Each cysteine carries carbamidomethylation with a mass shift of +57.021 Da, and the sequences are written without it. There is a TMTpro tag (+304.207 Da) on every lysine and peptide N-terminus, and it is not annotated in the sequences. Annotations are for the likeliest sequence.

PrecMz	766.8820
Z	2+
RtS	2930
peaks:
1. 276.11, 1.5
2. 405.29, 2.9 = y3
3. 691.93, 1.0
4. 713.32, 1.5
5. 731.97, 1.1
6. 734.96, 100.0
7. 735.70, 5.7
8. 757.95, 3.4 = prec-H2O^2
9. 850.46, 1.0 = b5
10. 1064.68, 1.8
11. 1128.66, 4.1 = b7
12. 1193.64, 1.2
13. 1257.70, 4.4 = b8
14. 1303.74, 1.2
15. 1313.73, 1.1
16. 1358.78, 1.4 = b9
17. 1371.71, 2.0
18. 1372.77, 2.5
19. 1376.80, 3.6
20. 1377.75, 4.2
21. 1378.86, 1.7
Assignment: GM[+15.9949]EIVYDETR, probability 0.90
PTMs: oxidation on M2; Precursor error: -1.2 ppm; Explained intensity: 12%; Cleavages seen: 4 of 9; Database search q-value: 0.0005; From protein: Carbamoyl phosphate synthase large chain (carB, A0A5P2C4J1); Position in protein: 727-736; Species: Streptomyces venezuelae; Observed mass: 1531.749 Da

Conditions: The sample under study is from Streptomyces venezuelae. Conditions of this sample: strain: NRRL B-65442; material: mycelium from agar colonies; time: 5 days; mixed channels: wild type and mtrA deletion, each on MYM agar and R2YE agar; genome: NZ_CP018074.1. The protein sample was treated with trypsin for digestion. Instrument and fragmentation method: Orbitrap Eclipse, CID. Fragment tolerance: 0.5 m/z.